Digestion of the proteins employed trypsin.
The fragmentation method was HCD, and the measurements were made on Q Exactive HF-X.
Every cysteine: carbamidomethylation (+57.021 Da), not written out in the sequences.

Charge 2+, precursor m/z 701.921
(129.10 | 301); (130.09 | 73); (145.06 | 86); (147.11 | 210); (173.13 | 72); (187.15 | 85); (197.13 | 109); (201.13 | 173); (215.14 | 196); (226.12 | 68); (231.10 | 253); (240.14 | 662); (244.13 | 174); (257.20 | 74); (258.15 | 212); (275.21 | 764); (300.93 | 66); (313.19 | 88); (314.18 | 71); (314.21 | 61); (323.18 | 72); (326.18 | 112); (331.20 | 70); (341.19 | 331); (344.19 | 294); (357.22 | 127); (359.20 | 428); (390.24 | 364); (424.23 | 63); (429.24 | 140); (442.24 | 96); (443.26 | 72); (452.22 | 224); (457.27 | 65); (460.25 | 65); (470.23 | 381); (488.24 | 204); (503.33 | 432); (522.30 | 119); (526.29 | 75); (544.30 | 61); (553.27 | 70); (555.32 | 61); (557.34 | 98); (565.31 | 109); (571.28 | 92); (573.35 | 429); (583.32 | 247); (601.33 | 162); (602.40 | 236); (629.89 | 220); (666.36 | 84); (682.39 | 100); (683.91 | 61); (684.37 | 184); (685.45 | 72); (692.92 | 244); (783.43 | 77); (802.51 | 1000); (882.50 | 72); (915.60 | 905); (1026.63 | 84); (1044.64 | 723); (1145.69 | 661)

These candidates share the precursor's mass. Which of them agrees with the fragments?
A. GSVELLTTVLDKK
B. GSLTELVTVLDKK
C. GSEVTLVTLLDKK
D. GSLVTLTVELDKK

Best fit: B
Matches (b and y ions) = 7 for A, 15 for B, 6 for C and 10 for D.

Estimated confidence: 0.99
Labelled peaks: 129.10: y1-H2O | 130.09: y1-NH3 | 145.06: b2 | 147.11: y1 | 173.13: internal SL-CO | 187.15: internal LT-CO | 197.13: internal LT-H2O | 201.13: internal SL | 215.14: internal LT | 231.10: internal TE | 240.14: b3-H2O | 244.13: internal DK | 257.20: y2-H2O | 258.15: b3 | 275.21: y2 | 314.21: internal LVT | 326.18: internal LTE-H2O | 331.20: a4 | 341.19: b4-H2O | 344.19: internal LTE | 357.22: internal LDK | 359.20: b4 | 390.24: y3 | 429.24: internal TVLD | 457.27: internal LTEL | 460.25: a5 | 470.23: b5-H2O | 488.24: b5 | 503.33: y4 | 573.35: y10++ | 583.32: b6-H2O | 601.33: b6 | 602.40: y5 | 629.89: y11++ | 682.39: b7-H2O | 692.92: precursor-H2O++ | 783.43: b8-H2O | 802.51: y7 | 882.50: b9-H2O | 915.60: y8 | 1026.63: y9-H2O | 1044.64: y9 | 1145.69: y10